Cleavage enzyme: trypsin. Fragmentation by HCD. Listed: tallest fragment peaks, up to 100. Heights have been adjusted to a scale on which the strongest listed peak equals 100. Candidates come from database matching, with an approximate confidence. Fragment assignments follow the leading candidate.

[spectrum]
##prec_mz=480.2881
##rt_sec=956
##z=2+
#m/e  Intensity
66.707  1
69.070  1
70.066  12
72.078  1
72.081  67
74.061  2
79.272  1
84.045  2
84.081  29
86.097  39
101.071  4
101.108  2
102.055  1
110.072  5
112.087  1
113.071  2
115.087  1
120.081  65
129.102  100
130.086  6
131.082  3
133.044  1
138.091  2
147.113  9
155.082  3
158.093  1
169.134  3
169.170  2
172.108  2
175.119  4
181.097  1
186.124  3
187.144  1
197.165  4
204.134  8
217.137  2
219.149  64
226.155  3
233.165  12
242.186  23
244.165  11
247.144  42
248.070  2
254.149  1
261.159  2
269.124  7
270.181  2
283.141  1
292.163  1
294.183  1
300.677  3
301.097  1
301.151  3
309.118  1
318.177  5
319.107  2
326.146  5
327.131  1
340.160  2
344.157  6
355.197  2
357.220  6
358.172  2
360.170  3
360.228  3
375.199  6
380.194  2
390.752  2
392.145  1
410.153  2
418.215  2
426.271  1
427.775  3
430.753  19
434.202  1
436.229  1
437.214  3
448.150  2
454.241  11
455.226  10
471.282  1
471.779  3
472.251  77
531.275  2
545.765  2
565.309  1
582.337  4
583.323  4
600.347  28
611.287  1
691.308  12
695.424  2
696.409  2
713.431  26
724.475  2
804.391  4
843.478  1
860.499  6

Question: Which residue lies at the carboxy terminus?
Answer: Lysine, symbol K.

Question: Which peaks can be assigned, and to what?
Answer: 147.11 y(1) +K | 204.13 y(2) +G | 318.18 y(3) +N | 375.20 y(4) +G | 472.25 y(5) +P | 600.35 y(6) +K | 300.68 y(6) 2+ | 713.43 y(7) +I | 357.22 y(7) 2+ | 860.50 y(8) +F | 430.75 y(8) 2+ | 247.14 b(2) +VF | 360.23 b(3) +I | 129.10 y(1)-H2O | 130.09 y(1)-NH3 | 186.12 y(2)-H2O | 301.15 y(3)-NH3 | 358.17 y(4)-NH3 | 455.23 y(5)-NH3 | 583.32 y(6)-NH3 | 292.16 y(6)-NH3 2+ | 696.41 y(7)-NH3 | 843.48 y(8)-NH3 | 219.15 a(2) | 471.28 precursor-H2O 2+ | 471.78 precursor-NH3 2+ | 155.08 internal PG | 226.16 internal KP | 233.17 internal FI-CO | 242.19 internal IK | 261.16 internal FI | 269.12 internal PGN | 326.15 internal PGNG | 70.07 immonium P | 72.08 immonium V | 84.08 immonium K-NH3 | 86.10 immonium L/I | 101.11 immonium K | 120.08 immonium F

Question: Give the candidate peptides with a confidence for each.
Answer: VFIKPGNGK
P(correct): 0.99